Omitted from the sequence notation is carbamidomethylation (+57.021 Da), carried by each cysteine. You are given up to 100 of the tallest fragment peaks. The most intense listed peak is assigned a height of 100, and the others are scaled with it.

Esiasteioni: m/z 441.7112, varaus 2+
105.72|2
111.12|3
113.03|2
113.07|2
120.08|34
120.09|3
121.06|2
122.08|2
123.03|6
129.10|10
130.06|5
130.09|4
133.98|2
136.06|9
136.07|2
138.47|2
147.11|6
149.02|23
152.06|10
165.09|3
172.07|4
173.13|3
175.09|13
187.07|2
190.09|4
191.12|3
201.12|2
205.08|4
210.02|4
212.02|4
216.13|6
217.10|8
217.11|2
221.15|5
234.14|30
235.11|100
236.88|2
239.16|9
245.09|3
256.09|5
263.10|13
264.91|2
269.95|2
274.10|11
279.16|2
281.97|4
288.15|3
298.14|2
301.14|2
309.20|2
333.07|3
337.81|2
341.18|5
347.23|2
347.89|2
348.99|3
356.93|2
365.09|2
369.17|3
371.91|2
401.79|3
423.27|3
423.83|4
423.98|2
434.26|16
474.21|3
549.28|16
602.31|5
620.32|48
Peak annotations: 147.11 -> y1; 234.14 -> y2; 347.23 -> y3; 434.26 -> y4; 549.28 -> y5; 620.32 -> y6; 263.10 -> b2; 129.10 -> y1-H2O; 130.09 -> y1-NH3; 216.13 -> y2-H2O; 217.11 -> y2-NH3; 602.31 -> y6-H2O; 245.09 -> b2-H2O; 235.11 -> a2; 173.13 -> SI-CO internal; 187.07 -> AD internal; 201.12 -> SI internal; 256.09 -> ADS-H2O internal; 274.10 -> ADS internal; 288.15 -> SIS internal; 120.08 -> imm. F
Sequence: DFADSISK, probability 0.99
Modified residues: none
Elemental formula: C38H59N9O15
Monoisotopic mass: 881.4131 Da
Share of listed intensity explained: 63%
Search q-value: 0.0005
Residues the ladder does not order: D1-F2

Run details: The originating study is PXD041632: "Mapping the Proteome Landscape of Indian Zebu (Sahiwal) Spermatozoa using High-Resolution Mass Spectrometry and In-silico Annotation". The biological material was derived from Bos taurus. The protein sample was treated with trypsin for digestion. Source instrument: maXis.